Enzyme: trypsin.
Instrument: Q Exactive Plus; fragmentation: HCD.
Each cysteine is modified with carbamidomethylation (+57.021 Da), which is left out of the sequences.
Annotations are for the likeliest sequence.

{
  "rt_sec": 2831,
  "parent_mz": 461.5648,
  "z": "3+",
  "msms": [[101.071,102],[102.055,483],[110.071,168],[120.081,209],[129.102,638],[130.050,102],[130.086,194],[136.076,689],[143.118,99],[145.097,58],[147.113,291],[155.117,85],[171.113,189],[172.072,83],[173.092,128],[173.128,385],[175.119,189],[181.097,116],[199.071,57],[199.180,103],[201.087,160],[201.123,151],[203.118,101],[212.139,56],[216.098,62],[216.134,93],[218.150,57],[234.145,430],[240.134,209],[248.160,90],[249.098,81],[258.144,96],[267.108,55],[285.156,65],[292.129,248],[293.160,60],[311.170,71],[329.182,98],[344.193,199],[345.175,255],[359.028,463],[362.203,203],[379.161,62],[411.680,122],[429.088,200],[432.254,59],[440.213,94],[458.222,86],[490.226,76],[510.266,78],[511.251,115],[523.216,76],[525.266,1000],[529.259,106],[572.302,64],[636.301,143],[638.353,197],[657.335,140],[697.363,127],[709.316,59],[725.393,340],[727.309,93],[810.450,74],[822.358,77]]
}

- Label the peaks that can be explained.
  525.27,y4+
136.08,Imm-Y
129.10,y1-H2O+
102.06,a1+
234.15,y2+
173.13,internal-SL-CO
147.11,y1+
345.18,y3-NH3+
292.13,internal-YQ
240.13,b2-H2O+
362.20,y3+
344.19,y3-H2O+
638.35,y5+
130.09,y1-NH3+
201.09,internal-AE
201.12,internal-SL
173.09,y3-NH3++
511.25,b9++
529.26,b5+
130.05,b1+
101.07,Imm-Q
329.18,b3+
258.14,b2+
440.21,b4-H2O+
216.13,y2-H2O+
458.22,b4+
311.17,b3-H2O+
216.10,internal-QS
379.16,internal-YQS

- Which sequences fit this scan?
  (+42.01)-SKAEAESLYQSK - probable, 90%